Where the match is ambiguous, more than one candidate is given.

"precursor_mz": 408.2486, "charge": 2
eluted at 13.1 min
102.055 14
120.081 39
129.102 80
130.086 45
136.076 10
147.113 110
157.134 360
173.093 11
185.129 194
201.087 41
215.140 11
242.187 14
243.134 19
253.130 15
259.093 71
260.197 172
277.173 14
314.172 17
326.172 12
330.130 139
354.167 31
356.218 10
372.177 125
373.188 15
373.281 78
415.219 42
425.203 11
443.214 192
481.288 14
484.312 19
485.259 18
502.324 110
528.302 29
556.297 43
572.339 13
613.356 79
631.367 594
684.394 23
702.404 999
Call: LAEEIIK, 98%
Ions assigned: 147.113 (y1), 260.197 (y2), 373.281 (y3), 502.324 (y4), 631.367 (y5), 702.404 (y6), 185.129 (b2), 314.172 (b3), 443.214 (b4), 556.297 (b5), 129.102 (y1-H2O), 130.086 (y1-NH3), 242.187 (y2-H2O), 484.312 (y4-H2O), 613.356 (y5-H2O), 684.394 (y6-H2O), 425.203 (b4-H2O), 157.134 (a2), 415.219 (a4), 528.302 (a5), 173.093 (int(AE-CO)), 201.087 (int(AE)), 215.140 (int(EI-CO)), 243.134 (int(EI)), 259.093 (int(EE)), 330.130 (int(AEE)), 354.167 (int(EEI-H2O)), 356.218 (int(EII)), 372.177 (int(EEI)), 485.259 (int(EEII)), 102.055 (E immonium)

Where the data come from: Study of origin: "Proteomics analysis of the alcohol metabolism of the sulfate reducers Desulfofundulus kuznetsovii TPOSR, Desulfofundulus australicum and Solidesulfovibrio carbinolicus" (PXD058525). Label-free proteomics of sulfate-reducing bacteria grown on different alcohols as electron donors, with lactate as a non-alcohol control, to identify the alcohol dehydrogenases and aldehyde oxidoreductases used. Desulfofundulus kuznetsovii TPOSR was grown on methanol, ethanol, propanediols, butanol, pentanol and heptanol, with and without cobalt and vitamin B12. Desulfofundulus australicum and Solidesulfovibrio carbinolicus were grown on methanol, ethanol and lactate, in biological triplicates. Conditions of this sample: organism: Desulfofundulus kuznetsovii; strain: TPOSR; material: cells; genotype: wild type; treatment: electron donor: lactate (control); dose: 20 mM; time: mid-exponential phase; setting: 55 °C. Protease used: trypsin. Spectra from Orbitrap Exploris 480, fragmentation method HCD.